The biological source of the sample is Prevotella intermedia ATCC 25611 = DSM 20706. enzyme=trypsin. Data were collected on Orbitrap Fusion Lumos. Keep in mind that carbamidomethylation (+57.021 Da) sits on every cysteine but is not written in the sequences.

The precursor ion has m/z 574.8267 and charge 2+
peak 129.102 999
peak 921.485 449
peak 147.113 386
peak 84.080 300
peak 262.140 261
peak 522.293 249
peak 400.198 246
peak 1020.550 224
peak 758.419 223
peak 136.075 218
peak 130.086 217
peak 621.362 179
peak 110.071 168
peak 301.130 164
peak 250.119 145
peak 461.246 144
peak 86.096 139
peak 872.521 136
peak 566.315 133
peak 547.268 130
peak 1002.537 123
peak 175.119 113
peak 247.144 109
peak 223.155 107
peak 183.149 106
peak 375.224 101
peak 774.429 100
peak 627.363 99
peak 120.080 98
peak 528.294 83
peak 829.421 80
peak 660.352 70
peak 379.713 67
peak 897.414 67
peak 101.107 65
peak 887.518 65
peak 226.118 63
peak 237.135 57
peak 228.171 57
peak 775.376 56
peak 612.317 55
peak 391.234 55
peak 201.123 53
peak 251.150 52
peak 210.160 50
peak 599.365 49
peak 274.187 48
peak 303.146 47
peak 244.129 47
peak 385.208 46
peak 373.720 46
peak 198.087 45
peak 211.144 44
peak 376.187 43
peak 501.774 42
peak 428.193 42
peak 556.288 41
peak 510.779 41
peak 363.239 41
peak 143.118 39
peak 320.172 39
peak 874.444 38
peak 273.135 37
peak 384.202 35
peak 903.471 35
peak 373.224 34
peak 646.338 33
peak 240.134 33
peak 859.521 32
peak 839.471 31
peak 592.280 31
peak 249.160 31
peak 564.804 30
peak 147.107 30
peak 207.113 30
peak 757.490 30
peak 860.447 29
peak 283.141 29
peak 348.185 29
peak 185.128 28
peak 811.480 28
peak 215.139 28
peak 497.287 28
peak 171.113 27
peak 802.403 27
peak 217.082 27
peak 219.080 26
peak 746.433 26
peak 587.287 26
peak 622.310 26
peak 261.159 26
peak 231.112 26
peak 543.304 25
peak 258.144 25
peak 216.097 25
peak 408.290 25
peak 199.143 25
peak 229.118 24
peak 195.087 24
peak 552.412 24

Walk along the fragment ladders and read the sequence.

The neutral mass is 1147.639 Da for the 2+ precursor at m/z 574.8267.

y series, reading in from the C-terminus, initial value water plus a proton (19.018):
y1 147.113: +128.095 = K
y2 262.140: +115.027 = D
y3 375.224: +113.084 = L/I
y4 522.293: +147.069 = F
y5 621.362: +99.069 = V
y6 758.419: +137.057 = H
y7 921.485: +163.066 = Y
y8 1020.550: +99.065 = V
Delta (MH+ - last y): 128.10 = K

b ladder as read from the N-terminus, with a proton (1.007) as the base:
b2 228.171: +227.164 = a gap that fits K + V (order open)
b3 391.234: +163.063 = Y
b4 528.294: +137.060 = H
b5 627.363: +99.069 = V
b6 774.429: +147.066 = F
b7 887.518: +113.089 = L/I
b8 1002.537: +115.019 = D
Step from the last b ion to MH+ less water: 128.10 = K

The peptide that matches is KVYHVFLDK, with a calculated mass of 1147.639 Da. Caveat: nothing in these steps tells L from I.

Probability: 99%
Annotation:
ion	m/z
immonium K-NH3	84.080
immonium L/I	86.096
a1	101.107
immonium H	110.071
immonium F	120.080
y1-H2O	129.102
y1-NH3	130.086
immonium Y	136.075
y1	147.113
internal LD-CO	201.123
b2-H2O	210.160
b2-NH3	211.144
b2	228.171
internal LD	229.118
internal HV	237.135
y2-H2O	244.129
internal VF	247.144
internal FL	261.159
y2	262.140
internal YH-CO	273.135
internal YH	301.130
a3	363.239
b3-H2O	373.224
y3	375.224
internal FLD	376.187
y6++	379.713
internal HVF	384.202
b3	391.234
internal VYH	400.198
y7++	461.246
internal HVFL	497.287
b8++	501.774
y8++	510.779
y4	522.293
b4	528.294
internal YHVF	547.268
parent-NH3++	566.315
a5	599.365
y5	621.362
b5	627.363
a6	746.433
y6	758.419
b6	774.429
a7	859.521
b7	887.518
y7-H2O	903.471
y7	921.485
b8	1002.537
y8	1020.550